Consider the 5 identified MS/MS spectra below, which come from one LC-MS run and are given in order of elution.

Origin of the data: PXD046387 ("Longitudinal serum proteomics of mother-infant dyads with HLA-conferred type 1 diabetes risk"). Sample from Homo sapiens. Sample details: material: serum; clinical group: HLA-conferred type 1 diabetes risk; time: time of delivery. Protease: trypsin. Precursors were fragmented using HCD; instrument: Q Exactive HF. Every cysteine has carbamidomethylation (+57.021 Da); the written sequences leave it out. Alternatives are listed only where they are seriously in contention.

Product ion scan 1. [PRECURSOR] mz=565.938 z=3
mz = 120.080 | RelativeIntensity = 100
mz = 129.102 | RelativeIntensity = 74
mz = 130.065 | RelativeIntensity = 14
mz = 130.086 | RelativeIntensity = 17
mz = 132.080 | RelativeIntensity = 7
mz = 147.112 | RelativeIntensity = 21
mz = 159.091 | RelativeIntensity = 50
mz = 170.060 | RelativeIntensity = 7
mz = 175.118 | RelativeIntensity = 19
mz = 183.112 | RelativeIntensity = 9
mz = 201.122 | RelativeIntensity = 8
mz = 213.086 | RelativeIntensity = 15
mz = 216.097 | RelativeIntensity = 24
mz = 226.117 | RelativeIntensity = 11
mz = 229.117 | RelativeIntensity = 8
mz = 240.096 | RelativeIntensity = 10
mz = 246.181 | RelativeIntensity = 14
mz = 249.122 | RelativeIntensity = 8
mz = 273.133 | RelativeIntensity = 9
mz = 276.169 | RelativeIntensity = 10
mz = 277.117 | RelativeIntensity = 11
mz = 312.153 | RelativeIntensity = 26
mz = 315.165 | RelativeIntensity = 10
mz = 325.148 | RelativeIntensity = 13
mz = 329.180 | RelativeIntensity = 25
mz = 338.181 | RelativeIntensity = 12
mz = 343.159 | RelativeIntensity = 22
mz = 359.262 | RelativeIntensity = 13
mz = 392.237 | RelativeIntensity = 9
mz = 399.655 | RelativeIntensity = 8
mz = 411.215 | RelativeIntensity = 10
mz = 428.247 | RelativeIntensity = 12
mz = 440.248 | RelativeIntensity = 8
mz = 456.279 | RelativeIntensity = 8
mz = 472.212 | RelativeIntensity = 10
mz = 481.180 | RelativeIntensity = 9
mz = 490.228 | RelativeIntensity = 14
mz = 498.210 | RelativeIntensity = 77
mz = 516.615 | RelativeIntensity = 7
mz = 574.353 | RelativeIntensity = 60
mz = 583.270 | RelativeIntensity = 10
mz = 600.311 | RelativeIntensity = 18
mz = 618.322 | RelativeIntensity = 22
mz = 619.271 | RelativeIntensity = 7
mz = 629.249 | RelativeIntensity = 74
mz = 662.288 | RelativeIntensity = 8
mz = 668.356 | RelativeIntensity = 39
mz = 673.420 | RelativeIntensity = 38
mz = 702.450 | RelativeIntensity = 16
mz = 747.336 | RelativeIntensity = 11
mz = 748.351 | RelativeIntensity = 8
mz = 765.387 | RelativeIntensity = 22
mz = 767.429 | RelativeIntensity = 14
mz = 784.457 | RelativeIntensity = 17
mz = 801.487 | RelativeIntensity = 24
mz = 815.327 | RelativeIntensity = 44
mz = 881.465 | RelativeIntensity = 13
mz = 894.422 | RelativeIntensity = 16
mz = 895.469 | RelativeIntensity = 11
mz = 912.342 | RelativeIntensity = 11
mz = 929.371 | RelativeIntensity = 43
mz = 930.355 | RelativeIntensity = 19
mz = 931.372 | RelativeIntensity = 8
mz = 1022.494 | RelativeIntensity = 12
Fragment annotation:
* 175.118 = y1 +R
* 338.181 = y2 +Y
* 498.210 = y3 +C
* 629.249 = y4 +M
* 815.327 = y5 +W
* 929.371 = y6 +N
* 229.117 = b2 +LD
* 668.356 = b6
* 767.429 = b7 +V
* 881.465 = b8 +N
* 481.180 = y3-NH3
* 399.655 = y5-NH3++
* 912.342 = y6-NH3
* 201.122 = a2
* 312.153 = int(PDV)
* 440.248 = int(KPDV)
* 159.091 = imm W
Suggested sequence: LDKPDVVNWMCYR
Confidence: 99%
Probably co-isolated: KFPSGTFEQVSQLVK, 3+, precursor 565.64. Ions: y1 147.112, y2 246.181, b2 276.169, y3 359.262, y5 574.353, b6 618.322, y6 673.420, b7 765.387, b9 1022.494

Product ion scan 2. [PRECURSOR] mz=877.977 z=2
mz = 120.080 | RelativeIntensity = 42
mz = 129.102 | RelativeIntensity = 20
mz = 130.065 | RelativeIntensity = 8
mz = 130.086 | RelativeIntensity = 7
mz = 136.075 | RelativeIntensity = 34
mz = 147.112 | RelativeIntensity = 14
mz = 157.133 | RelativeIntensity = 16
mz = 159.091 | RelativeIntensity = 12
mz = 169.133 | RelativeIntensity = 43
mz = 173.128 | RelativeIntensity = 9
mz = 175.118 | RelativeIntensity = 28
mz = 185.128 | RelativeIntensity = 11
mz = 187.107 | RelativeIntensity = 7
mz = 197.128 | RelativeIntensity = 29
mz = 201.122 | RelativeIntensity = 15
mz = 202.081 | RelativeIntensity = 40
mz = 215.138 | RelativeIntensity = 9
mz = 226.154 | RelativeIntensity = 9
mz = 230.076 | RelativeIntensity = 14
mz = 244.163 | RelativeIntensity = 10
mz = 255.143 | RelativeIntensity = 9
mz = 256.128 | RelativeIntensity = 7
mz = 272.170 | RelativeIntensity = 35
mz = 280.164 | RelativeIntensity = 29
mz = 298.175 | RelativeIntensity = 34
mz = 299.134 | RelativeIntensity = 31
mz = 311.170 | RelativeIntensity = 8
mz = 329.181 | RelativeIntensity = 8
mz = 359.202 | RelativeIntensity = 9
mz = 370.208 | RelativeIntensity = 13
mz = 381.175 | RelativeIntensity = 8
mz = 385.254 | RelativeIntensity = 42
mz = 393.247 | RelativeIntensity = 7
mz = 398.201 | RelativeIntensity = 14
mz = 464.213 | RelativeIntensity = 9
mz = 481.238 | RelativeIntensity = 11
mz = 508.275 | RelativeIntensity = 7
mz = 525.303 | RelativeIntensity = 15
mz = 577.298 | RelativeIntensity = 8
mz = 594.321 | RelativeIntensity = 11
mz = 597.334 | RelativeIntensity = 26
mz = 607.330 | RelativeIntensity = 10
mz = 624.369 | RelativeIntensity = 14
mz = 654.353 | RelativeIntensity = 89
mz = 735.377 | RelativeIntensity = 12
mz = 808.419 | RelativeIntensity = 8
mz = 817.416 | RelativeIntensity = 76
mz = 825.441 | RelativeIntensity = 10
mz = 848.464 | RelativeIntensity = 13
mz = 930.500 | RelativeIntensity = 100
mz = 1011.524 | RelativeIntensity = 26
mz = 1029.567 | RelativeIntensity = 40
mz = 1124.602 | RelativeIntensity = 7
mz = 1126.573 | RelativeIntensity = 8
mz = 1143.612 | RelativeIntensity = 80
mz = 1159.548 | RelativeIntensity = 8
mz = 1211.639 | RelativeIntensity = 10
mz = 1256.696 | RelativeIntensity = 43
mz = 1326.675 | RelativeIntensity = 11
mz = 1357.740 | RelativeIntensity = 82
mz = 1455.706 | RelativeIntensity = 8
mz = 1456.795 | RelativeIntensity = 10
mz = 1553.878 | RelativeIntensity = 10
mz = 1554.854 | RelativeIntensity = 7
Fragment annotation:
* 175.118 = y1 +R
* 272.170 = y2 +P
* 385.254 = y3 +L
* 597.334 = y5 +PD
* 654.353 = y6 +G
* 817.416 = y7 +Y
* 930.500 = y8 +L
* 1029.567 = y9 +V
* 1143.612 = y10 +N
* 1256.696 = y11 +L
* 1357.740 = y12 +T
* 202.081 = b2 +SN
* 299.134 = b3 +P
* 398.201 = b4 +V
* 825.441 = b8
* 255.143 = y2-NH3
* 1126.573 = y10-NH3
* 381.175 = b4-NH3
* 481.238 = b5-H2O
* 594.321 = b6-H2O
* 808.419 = b8-NH3
* 370.208 = a4
* 169.133 = int(PV-CO)
* 173.128 = int(VT-CO)
* 197.128 = int(PV)
* 201.122 = int(VT)
* 215.138 = int(TL)
* 280.164 = int(PVT-H2O)
* 298.175 = int(PVT)
* 311.170 = int(NPV)
* 329.181 = int(TLN)
* 525.303 = int(PVTLN)
* 624.369 = int(PVTLNV)
* 136.075 = imm Y
Suggested sequence: SNPVTLNVLYGPDLPR
Confidence: 99%

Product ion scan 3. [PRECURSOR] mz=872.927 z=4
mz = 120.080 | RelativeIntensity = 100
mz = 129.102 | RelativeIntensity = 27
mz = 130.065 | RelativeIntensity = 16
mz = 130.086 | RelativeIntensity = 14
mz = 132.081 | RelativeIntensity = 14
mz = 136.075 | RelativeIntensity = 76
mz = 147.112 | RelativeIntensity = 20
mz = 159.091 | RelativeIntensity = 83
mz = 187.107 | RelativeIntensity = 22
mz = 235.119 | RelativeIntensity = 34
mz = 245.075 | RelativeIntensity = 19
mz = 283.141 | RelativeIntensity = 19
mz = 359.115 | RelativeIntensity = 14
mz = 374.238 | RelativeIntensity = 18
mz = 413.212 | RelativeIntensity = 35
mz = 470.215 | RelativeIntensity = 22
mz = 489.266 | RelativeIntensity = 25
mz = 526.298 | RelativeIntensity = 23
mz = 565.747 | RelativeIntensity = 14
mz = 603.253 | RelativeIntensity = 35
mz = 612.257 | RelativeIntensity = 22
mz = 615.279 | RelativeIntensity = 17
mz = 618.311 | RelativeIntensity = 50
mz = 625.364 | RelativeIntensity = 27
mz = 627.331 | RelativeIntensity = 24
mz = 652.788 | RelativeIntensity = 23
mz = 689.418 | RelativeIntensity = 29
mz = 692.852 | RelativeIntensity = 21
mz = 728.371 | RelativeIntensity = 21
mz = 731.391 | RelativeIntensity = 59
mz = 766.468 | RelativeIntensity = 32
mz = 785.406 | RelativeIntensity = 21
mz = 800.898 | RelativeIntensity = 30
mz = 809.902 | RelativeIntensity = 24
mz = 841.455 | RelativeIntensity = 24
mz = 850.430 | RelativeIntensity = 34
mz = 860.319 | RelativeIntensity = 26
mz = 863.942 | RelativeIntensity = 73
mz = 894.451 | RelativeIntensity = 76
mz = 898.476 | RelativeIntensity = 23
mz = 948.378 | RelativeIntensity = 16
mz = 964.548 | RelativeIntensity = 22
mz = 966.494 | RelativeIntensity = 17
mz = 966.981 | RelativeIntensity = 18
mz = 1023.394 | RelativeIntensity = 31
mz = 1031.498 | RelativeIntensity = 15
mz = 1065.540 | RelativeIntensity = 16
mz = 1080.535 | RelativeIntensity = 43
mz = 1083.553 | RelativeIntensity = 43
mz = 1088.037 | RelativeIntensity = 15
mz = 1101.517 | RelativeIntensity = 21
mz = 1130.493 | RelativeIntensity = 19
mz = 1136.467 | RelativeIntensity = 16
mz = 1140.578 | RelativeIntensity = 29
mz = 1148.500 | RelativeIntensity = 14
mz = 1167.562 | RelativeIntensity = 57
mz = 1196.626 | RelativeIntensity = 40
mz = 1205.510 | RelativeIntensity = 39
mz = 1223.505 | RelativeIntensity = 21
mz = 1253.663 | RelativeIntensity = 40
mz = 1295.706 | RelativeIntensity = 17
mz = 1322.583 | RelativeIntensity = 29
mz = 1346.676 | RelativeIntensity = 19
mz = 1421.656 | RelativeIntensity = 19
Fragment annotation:
* 147.112 = y1 +K
* 374.238 = y3 +NI
* 489.266 = y4 +D
* 618.311 = y5 +E
* 731.391 = y6 +L
* 894.451 = y7 +Y
* 1080.535 = y8 +W
* 1167.562 = y9 +S
* 1253.663 = b10
* 627.331 = b10++
* 692.852 = b11++ +M
* 809.902 = b13++ +FS
* 966.494 = b16++ +VVD
* 1088.037 = b18++ +EN
* 129.102 = y1-H2O
* 130.086 = y1-NH3
* 800.898 = b13-H2O++
* 850.430 = b14-H2O++
* 187.107 = int(SV)
* 245.075 = int(DE)
* 359.115 = int(DEN)
* 120.080 = imm F
* 136.075 = imm Y
* 159.091 = imm W
Suggested sequence: EKHIDREFVVMFSVVDENFSWYLEDNIK
Confidence: 90%

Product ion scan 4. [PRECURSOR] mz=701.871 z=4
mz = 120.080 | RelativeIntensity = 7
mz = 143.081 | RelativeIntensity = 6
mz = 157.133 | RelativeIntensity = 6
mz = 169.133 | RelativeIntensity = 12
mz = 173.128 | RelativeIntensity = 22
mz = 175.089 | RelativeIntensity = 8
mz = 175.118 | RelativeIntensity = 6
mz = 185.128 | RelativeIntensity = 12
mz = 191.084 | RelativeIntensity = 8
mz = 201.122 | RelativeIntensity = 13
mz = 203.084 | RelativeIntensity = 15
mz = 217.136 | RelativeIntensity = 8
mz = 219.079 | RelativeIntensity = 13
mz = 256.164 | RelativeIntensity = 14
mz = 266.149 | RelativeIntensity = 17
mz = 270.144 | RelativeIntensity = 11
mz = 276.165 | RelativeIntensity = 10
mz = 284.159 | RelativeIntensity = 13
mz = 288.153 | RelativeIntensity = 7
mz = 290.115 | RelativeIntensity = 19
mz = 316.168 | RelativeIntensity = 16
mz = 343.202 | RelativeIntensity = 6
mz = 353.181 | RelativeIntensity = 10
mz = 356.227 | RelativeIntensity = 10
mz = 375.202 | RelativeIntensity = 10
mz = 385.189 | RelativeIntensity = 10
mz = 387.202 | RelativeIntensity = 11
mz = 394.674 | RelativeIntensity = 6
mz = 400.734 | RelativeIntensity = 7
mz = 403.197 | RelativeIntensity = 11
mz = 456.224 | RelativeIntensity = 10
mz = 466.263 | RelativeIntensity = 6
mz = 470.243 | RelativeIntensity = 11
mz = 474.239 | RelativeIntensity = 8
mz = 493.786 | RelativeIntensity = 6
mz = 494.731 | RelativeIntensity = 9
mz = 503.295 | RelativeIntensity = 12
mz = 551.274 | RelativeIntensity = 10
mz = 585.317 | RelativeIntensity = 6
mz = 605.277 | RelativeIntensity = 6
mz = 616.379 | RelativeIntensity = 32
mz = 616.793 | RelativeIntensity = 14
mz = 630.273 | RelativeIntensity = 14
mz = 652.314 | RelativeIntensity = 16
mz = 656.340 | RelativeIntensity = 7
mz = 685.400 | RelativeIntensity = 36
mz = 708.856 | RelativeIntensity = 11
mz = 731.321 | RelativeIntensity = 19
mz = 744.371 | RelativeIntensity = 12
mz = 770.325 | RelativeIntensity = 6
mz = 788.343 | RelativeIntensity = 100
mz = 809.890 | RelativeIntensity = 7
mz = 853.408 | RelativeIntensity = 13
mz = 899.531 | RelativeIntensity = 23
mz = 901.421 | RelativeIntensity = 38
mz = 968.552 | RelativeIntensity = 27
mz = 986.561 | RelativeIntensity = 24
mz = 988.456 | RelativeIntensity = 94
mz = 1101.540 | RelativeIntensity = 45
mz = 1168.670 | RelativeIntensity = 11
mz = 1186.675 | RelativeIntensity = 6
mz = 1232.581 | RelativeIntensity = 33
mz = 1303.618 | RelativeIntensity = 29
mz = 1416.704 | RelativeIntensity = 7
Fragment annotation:
* 175.118 = y1 +R
* 276.165 = y2 +T
* 470.243 = y4 +GH
* 630.273 = y5 +C
* 731.321 = y6 +T
* 788.343 = y7 +G
* 394.674 = y7++
* 901.421 = y8 +L
* 988.456 = y9 +S
* 494.731 = y9++
* 1101.540 = y10 +L
* 551.274 = y10++
* 1232.581 = y11 +M
* 616.793 = y11++
* 1303.618 = y12 +A
* 652.314 = y12++
* 1416.704 = y13 +L
* 708.856 = y13++
* 744.371 = y14++ +A
* 809.890 = y15++ +M
* 853.408 = y16++ +S
* 356.227 = b3 +KNI
* 503.295 = b4 +F
* 616.379 = b5 +I
* 400.734 = b7++ +SP
* 899.531 = b8 +V
* 986.561 = b9 +S
* 493.786 = b9++
* 1186.675 = b11 +IS
* 770.325 = y7-H2O
* 685.400 = b6-H2O
* 343.202 = b6-H2O++
* 968.552 = b9-H2O
* 1168.670 = b11-H2O
* 157.133 = int(AL-CO)
* 173.128 = int(IS-CO)
* 175.089 = int(MA-CO)
* 185.128 = int(AL)
* 191.084 = int(SM-CO)
* 201.122 = int(IS)
* 203.084 = int(MA)
* 219.079 = int(SM)
* 256.164 = int(ALA)
* 266.149 = int(SPV-H2O)
* 270.144 = int(SIS-H2O)
* 284.159 = int(SPV)
* 288.153 = int(SIS)
* 290.115 = int(SMA)
* 316.168 = int(MAL)
* 375.202 = int(NIF)
* 387.202 = int(MALA)
* 403.197 = int(ISMA)
* 120.080 = imm F
Suggested sequence: KNIFISPVSISMALAMLSLGTCGHTR
Confidence: 99%

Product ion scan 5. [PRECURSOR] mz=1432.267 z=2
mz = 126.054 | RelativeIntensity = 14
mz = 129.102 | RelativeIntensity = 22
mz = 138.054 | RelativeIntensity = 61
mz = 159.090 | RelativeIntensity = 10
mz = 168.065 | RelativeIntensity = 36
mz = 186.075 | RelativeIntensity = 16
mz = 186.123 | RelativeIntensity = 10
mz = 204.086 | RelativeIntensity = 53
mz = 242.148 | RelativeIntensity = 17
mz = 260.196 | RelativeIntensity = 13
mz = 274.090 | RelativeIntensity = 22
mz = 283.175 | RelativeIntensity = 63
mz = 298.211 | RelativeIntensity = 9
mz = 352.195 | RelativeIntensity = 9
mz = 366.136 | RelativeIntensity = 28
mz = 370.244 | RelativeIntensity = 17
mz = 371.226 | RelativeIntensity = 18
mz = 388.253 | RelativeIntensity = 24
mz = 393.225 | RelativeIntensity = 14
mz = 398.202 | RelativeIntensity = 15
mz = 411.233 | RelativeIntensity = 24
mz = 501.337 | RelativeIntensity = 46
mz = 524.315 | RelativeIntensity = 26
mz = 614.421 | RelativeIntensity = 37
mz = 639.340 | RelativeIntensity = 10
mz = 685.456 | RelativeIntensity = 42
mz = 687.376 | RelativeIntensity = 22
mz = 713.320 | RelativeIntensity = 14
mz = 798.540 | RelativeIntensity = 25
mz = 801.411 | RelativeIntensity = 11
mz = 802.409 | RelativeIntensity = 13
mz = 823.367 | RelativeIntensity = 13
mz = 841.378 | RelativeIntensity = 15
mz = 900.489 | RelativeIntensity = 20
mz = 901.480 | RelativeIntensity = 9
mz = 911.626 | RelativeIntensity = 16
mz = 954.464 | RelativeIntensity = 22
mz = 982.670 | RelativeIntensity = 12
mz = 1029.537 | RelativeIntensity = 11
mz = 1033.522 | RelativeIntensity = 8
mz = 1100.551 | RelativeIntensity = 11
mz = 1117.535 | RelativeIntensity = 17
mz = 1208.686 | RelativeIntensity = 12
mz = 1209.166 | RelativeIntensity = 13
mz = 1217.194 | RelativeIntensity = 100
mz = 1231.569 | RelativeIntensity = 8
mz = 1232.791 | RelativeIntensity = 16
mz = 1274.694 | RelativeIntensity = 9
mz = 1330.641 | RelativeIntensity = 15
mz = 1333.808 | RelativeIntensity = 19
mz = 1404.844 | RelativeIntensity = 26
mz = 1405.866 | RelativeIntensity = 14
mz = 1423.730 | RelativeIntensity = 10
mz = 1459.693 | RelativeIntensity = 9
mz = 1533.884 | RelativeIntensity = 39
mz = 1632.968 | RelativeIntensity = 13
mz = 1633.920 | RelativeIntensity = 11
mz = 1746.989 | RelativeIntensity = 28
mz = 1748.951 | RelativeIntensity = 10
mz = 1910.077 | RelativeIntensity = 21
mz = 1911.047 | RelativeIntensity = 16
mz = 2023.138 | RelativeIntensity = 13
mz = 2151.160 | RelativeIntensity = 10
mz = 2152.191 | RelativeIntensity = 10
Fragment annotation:
* 260.196 = y2 +LK
* 388.253 = y3 +Q
* 501.337 = y4 +L
* 614.421 = y5 +L
* 685.456 = y6 +A
* 798.540 = y7 +L
* 911.626 = y8 +L
* 982.670 = y9 +A
* 1333.808 = y12 +TSY
* 1404.844 = y13 +A
* 1533.884 = y14 +E
* 1632.968 = y15 +V
* 1746.989 = y16 +N
* 1910.077 = y17 +Y
* 2023.138 = y18 +L
* 1217.194 = y22++
* 1274.694 = y23++ +D
* 713.320 = b6
* 841.378 = b7 +Q
* 954.464 = b8 +L
* 1117.535 = b9 +Y
* 1231.569 = b10 +N
* 1330.641 = b11 +V
* 1459.693 = b12 +E
* 129.102 = y1-H2O
* 370.244 = y3-H2O
* 371.226 = y3-NH3
* 1208.686 = y22-NH3++
* 823.367 = b7-H2O
* 1423.730 = p-NH3++
* 186.123 = int(GK)
* 242.148 = int(QL)
* 283.175 = int(PGK)
* 298.211 = int(ALL)
* 398.202 = int(DPGK)
* 411.233 = int(PGKQ)
* 524.315 = int(PGKQL)
* 687.376 = int(PGKQLY)
* 159.090 = imm W
Suggested sequence: WEDPGKQLYNVEATSYALLALLQLK
Confidence: 99%